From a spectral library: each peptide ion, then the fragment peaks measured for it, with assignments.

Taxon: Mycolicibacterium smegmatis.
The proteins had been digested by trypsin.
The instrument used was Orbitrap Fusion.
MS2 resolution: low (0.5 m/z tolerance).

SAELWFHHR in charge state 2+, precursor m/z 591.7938
129.1	13	?
130.1	7	?
131.1	61	a2
132.1	4	?
136.0	7	?
141.2	10	b2-H2O
143.2	3	?
152.1	3	?
155.1	3	?
157.1	6	?
158.1	11	y1-NH3
159.1	99	?
171.1	5	?
173.1	15	?
175.1	70	y1
176.1	6	?
183.3	3	?
185.1	3	?
187.1	6	?
195.1	3	?
197.2	8	?
198.2	3	?
199.1	11	?
200.3	5	?
201.1	22	?
214.2	3	?
215.2	11	?
221.2	4	?
223.2	6	?
225.0	9	?
226.1	4	?
228.1	3	?
239.1	3	?
241.2	7	?
243.2	6	?
244.2	3	?
275.1	11	?
285.2	8	?
288.2	90	b3
289.2	10	?
295.2	12	y2-NH3
298.8	12	y4++
300.2	12	?
312.2	39	y2
355.3	7	?
372.3	11	?
373.3	7	?
383.3	14	?
390.1	9	?
391.9	23	y5++
401.2	15	b4
429.2	12	?
432.2	9	y3-NH3
442.7	8	?
448.2	11	y6++
449.2	61	y3
450.1	10	y3 iso1
453.3	7	?
503.6	11	?
504.4	8	?
512.8	16	y7++
532.9	10	?
569.3	18	b5-H2O
579.3	12	y4-NH3
583.3	10	?
596.3	100	y4
597.3	19	y4 iso1
627.3	8	?
634.4	5	?
639.3	4	?
686.4	5	?
690.4	6	?
695.5	6	?
696.4	5	?
714.5	8	?
715.4	6	?
716.4	6	b6-H2O
721.4	5	?
765.4	12	y5-NH3
782.5	91	y5
783.4	27	y5 iso1
784.3	5	?
787.4	7	?
795.2	6	?
828.4	4	?
843.6	4	?
866.6	3	?
873.7	4	?
878.5	7	y6-NH3
884.6	15	?
895.5	44	y6
896.6	9	y6 iso1
923.5	5	?
924.5	10	?
925.4	6	?
981.4	3	?
1006.5	5	y7-H2O
1007.7	7	?
1024.6	25	y7
1025.6	11	y7 iso1
Certainty: confident

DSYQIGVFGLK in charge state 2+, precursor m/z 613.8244
120.3	9	imm(F)
121.1	2	?
129.2	11	y1-H2O
130.2	11	y1-NH3
136.1	100	imm(Y)
137.1	11	?
143.1	4	?
147.1	13	y1
155.1	2	?
156.1	2	?
157.0	2	?
159.1	4	?
169.2	2	?
171.1	6	?
173.1	1	?
176.2	2	?
181.1	8	?
182.0	2	?
183.2	3	?
185.1	7	b2-H2O
186.1	2	?
187.0	5	?
192.1	3	?
193.0	2	?
197.1	4	?
198.1	2	?
199.2	2	?
200.2	4	?
201.2	6	?
203.1	8	b2
205.0	3	?
211.1	2	?
213.1	4	?
214.2	4	?
215.1	2	?
217.2	8	?
221.2	11	?
222.1	3	?
223.1	5	?
225.1	2	?
227.2	2	?
228.9	2	?
230.2	2	?
231.1	5	?
232.3	2	?
235.1	2	?
240.1	2	?
242.1	3	?
242.9	2	?
244.2	3	?
249.0	5	?
260.2	7	y2
292.1	16	?
317.3	17	y3
318.3	6	?
348.1	15	b3-H2O
366.1	7	b3
375.3	5	?
381.3	15	?
383.2	7	?
422.3	6	?
446.3	5	y4-H2O
464.3	21	y4
465.2	7	y4 iso1
474.3	5	?
476.1	4	?
494.3	8	b4
528.2	4	?
563.3	6	y5
571.4	4	?
575.7	4	?
585.3	4	?
620.4	37	y6
621.4	18	y6 iso1
660.7	3	?
665.3	5	?
674.4	2	?
675.3	3	?
721.4	6	?
733.4	24	y7
734.5	15	y7 iso1
762.4	12	?
766.5	3	?
793.3	2	?
803.4	3	?
843.7	3	?
844.6	12	y8-NH3
845.5	10	?
846.4	3	?
861.6	7	y8
862.7	3	y8 iso1
894.8	3	?
909.4	4	?
916.6	6	?
918.5	2	?
920.4	2	?
950.9	2	?
1010.5	4	?
1024.6	2	?
1025.6	2	?
Certainty: confident

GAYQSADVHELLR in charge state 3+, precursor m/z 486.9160
126.1	3	?
129.1	13	b2
130.2	10	?
131.2	3	?
132.1	3	?
136.1	100	imm(Y)
137.0	7	?
141.1	3	?
142.1	3	?
143.2	4	?
147.1	14	?
157.1	6	y1-H2O
158.1	4	?
159.0	12	?
171.1	5	?
173.0	4	?
175.1	23	y1
181.1	16	?
182.0	2	?
183.1	4	?
184.2	2	?
185.2	2	?
187.1	27	?
188.1	2	?
195.1	5	?
197.1	5	?
198.1	4	?
199.1	5	?
201.1	16	y3++
202.1	2	?
203.1	5	?
207.1	4	?
211.2	4	?
214.1	5	?
215.1	22	?
216.1	4	?
217.1	8	?
220.2	3	?
221.5	3	?
225.2	3	?
226.3	2	?
227.2	4	?
229.1	21	?
232.1	2	?
237.1	4	?
239.9	4	?
241.1	2	?
243.1	22	?
244.1	5	?
249.2	3	?
272.1	5	?
274.1	11	b3-H2O
275.2	7	?
288.2	5	y2
292.1	6	b3
312.1	7	?
334.3	36	y5++
345.7	5	?
383.9	29	y6++
385.1	11	?
401.2	13	y3
402.2	9	?
438.2	5	?
441.3	8	y7++
442.4	15	?
456.4	8	?
516.3	4	?
517.3	6	?
520.4	17	y9++
530.3	21	y4
531.3	16	?
543.3	16	?
567.1	11	?
575.9	20	?
584.9	5	?
590.7	8	?
618.4	22	?
619.3	7	?
667.4	30	y5
668.3	7	y5 iso1
674.4	10	?
699.4	4	?
731.4	41	?
732.4	13	?
745.4	13	?
746.4	3	?
756.5	4	?
766.5	8	y6
767.5	4	y6 iso1
825.4	3	?
860.5	28	?
861.5	11	?
881.5	5	y7
882.4	3	y7 iso1
952.5	4	y8
953.5	4	?
1039.5	5	y9
1040.5	4	?
1049.5	2	?
1151.4	3	?
Certainty: confident

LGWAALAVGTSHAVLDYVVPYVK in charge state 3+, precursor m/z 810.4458
129.2	6	?
130.1	14	y1-NH3
132.1	4	?
136.1	11	imm(Y)
143.1	7	a2
147.1	8	y1
157.0	5	?
159.1	100	imm(W)
160.1	9	?
170.1	4	?
171.1	7	b2
183.1	4	?
185.2	10	?
187.2	11	?
200.2	6	?
213.2	4	?
216.2	7	?
225.1	4	?
228.2	11	y2-H2O
230.1	8	?
233.2	14	?
240.2	4	?
244.1	13	?
246.1	21	y2
256.2	13	?
258.1	10	?
261.2	28	?
284.2	8	?
313.1	10	?
315.2	16	?
327.2	7	?
329.2	7	a3
357.2	21	b3
360.2	22	?
383.2	7	?
386.2	10	?
397.3	8	?
409.3	8	y3
428.2	18	b4
454.3	13	?
455.3	5	?
471.3	9	?
499.3	13	b5
506.3	97	y4
507.3	28	y4 iso1
508.3	5	?
525.4	6	?
553.3	11	?
562.3	6	?
567.3	4	?
570.3	4	?
584.3	6	?
605.4	14	y5
606.4	8	?
624.3	5	?
650.1	4	?
666.3	5	?
683.4	5	b7
702.0	5	y12++
704.3	6	?
723.5	6	?
728.5	3	?
737.3	5	?
738.5	4	?
765.6	4	?
782.4	4	b8
824.8	9	y15++
836.6	6	?
867.5	8	y7
868.5	5	y7 iso1
874.3	8	y16++
880.5	4	?
897.5	4	?
909.9	14	y17++
951.5	4	?
965.9	6	y18++
966.7	13	?
979.5	3	?
982.5	5	y8
983.5	4	y8 iso1
1002.0	14	y19++ or b20-H2O++
1037.4	10	y20++
1038.2	4	?
1043.4	8	?
1044.5	4	?
1064.6	4	?
1095.6	8	y9
1096.6	6	y9 iso1
1135.6	4	?
1142.6	8	b22++
1143.6	6	?
1151.6	4	?
1194.7	7	y10
1195.7	4	y10 iso1
1206.7	6	?
1213.6	4	?
1265.7	6	y11
1266.7	5	y11 iso1
1280.7	7	?
1313.7	3	?
Certainty: confident

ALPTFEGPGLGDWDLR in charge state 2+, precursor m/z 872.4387
120.2	17	imm(F)
129.1	39	?
130.1	35	?
136.0	62	?
147.1	21	?
155.1	19	?
157.2	37	a2 or y1-H2O
158.1	19	?
159.1	98	imm(W)
160.1	16	?
169.2	21	?
171.2	41	?
173.1	17	?
175.2	53	y1
181.1	30	?
183.2	21	?
185.2	36	b2
187.1	18	?
197.1	16	?
199.2	45	?
200.2	22	?
201.1	24	?
213.2	13	?
218.2	24	?
227.1	15	?
228.2	16	?
233.2	22	?
235.2	63	?
243.2	14	?
244.2	14	?
245.0	15	?
249.1	17	?
261.1	32	?
277.1	17	?
288.2	100	y2
298.3	20	?
312.1	16	?
328.2	35	?
340.2	28	?
346.2	22	?
350.2	15	?
355.2	15	a4
380.2	35	?
398.0	15	?
405.4	18	?
408.1	17	?
429.4	15	?
458.4	22	?
468.4	19	?
469.2	22	?
475.2	40	?
512.4	16	b5-H2O
514.3	15	?
529.3	22	?
532.1	17	?
545.5	15	?
552.2	16	?
569.7	19	?
589.3	36	y4
604.2	20	?
616.1	14	?
621.4	17	?
635.3	17	?
645.3	14	?
688.6	16	?
708.2	17	?
709.2	28	?
761.4	50	y6
763.6	18	?
764.5	15	?
771.3	19	?
780.4	24	y14++
798.6	25	?
807.6	22	?
821.3	14	?
863.1	19	?
874.5	16	y7
878.6	13	?
879.5	15	?
902.0	14	?
931.5	19	y8
949.6	28	?
950.6	28	?
964.5	14	?
986.5	18	?
987.5	22	?
988.3	13	?
1028.5	51	y9
1029.5	21	y9 iso1
1050.5	16	?
1062.7	17	?
1066.1	18	?
1085.6	73	y10
1086.6	31	y10 iso1
1101.5	14	?
1196.5	22	?
1214.6	45	y11
1215.6	17	y11 iso1
1329.8	15	?
1361.7	22	y12
Certainty: confident